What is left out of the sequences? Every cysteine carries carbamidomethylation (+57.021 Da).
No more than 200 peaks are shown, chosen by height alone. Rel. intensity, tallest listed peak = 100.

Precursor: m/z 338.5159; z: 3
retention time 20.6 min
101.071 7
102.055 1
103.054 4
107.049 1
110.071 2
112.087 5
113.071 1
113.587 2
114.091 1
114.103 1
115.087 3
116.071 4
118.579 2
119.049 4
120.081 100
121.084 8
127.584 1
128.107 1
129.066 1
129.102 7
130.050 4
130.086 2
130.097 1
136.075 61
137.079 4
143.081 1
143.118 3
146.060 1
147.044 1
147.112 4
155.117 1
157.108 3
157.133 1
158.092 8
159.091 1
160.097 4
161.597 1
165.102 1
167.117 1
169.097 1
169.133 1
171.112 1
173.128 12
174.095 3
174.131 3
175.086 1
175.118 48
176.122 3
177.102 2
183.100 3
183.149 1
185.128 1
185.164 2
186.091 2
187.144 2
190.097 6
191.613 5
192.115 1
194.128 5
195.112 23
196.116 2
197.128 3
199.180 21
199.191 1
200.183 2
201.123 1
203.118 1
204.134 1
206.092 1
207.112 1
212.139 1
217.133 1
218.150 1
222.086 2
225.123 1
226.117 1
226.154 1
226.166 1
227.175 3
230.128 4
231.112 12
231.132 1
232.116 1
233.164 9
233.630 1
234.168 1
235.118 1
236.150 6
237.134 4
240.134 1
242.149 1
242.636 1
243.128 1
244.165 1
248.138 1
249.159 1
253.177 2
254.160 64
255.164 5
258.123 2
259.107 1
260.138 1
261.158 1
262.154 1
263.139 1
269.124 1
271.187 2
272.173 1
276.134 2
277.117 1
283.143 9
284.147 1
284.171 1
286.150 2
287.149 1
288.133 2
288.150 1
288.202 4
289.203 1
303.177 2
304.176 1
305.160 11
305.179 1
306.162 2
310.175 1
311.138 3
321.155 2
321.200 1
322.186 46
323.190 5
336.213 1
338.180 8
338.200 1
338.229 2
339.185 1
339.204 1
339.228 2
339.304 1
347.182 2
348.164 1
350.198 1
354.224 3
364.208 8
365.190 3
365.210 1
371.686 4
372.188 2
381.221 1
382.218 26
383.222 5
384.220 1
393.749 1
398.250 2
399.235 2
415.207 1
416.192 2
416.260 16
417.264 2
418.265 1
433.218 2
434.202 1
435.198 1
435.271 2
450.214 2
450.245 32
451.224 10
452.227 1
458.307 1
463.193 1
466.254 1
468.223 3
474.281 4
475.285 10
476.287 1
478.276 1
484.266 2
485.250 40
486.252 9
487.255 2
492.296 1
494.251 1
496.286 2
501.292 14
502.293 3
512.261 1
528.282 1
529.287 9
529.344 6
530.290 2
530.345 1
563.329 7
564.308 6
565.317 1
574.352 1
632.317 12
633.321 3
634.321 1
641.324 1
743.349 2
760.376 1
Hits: {"RPQFYFR": "98%"}
Modified residues: none
Calculated monoisotopic mass: 1012.5243 Da
Matched intensity: 60%
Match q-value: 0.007
Specificity: one end was not made by the enzyme
Stretches of unproven order: R1-P2
Fragment assignments:
101.071: imm. Q
112.087: imm. R-NH3
118.579: b2-H2O²⁺
120.081: imm. F
121.084: imm. F isotope
127.584: b2²⁺
136.075: imm. Y
137.079: imm. Y isotope
157.108: y1-H2O
158.092: y1-NH3
161.597: y2²⁺
175.118: y1
176.122: y1 isotope
183.100: b3-NH3²⁺
191.613: b3²⁺
192.115: b3²⁺ isotope
226.117: int. PQ
226.166: a2
236.150: b2-H2O
237.134: b2-NH3
243.128: y3²⁺
248.138: int. QF-CO
254.160: b2
255.164: b2 isotope
276.134: int. QF
283.143: int. FY-CO
284.147: int. FY-CO isotope
304.176: y2-H2O
305.160: y2-NH3
306.162: y2-NH3 isotope
311.138: int. FY
322.186: y2
323.190: y2 isotope
354.224: a3
364.208: b3-H2O
365.190: b3-NH3
365.210: b3-H2O isotope
382.218: b3
383.222: b3 isotope
468.223: y3-NH3
485.250: y3
486.252: y3 isotope
487.255: y3 2nd isotope
501.292: a4
502.293: a4 isotope
512.261: b4-NH3
529.287: b4
530.290: b4 isotope
632.317: y4
633.321: y4 isotope
634.321: y4 2nd isotope
743.349: y5-NH3
760.376: y5

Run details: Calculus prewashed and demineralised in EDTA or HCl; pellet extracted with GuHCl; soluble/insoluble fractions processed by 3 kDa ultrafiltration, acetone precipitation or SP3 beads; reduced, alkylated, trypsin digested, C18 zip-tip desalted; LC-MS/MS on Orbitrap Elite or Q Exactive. Digestion of the proteins employed trypsin.